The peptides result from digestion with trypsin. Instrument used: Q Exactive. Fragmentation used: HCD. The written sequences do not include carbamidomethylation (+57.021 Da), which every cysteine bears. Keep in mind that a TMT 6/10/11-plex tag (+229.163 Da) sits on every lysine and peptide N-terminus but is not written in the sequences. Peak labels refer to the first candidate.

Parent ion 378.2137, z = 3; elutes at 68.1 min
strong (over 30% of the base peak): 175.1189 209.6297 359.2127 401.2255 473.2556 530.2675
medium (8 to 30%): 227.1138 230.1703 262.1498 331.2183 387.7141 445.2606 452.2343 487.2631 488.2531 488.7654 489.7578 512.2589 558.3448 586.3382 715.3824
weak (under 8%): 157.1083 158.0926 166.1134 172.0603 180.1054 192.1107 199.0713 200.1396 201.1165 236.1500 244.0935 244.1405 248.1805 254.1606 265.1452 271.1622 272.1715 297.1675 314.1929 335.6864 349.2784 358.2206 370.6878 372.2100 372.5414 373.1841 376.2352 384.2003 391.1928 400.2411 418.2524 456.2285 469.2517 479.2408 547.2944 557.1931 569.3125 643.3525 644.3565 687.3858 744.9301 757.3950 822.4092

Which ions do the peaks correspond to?
175.1189 y1
331.2183 y2
166.1134 y2 2+
418.2524 y3
209.6297 y3 2+
547.2944 y4
387.7141 y6 2+
359.2127 b1
473.2556 b2
586.3382 b3
715.3824 b4
157.1083 y1-H2O
158.0926 y1-NH3
314.1929 y2-NH3
400.2411 y3-H2O
401.2255 y3-NH3
201.1165 y3-NH3 2+
530.2675 y4-NH3
265.1452 y4-H2O 2+
643.3525 y5-NH3
757.3950 y6-NH3
456.2285 b2-NH3
569.3125 b3-NH3
445.2606 a2
558.3448 a3
687.3858 a4
372.2100 p-H2O 3+
372.5414 p-NH3 3+
244.1405 internal-SR
373.1841 internal-ESR
230.1703 intact tag

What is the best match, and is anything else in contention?
ENLESRR, confident

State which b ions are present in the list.
b1, b2, b3 and b4.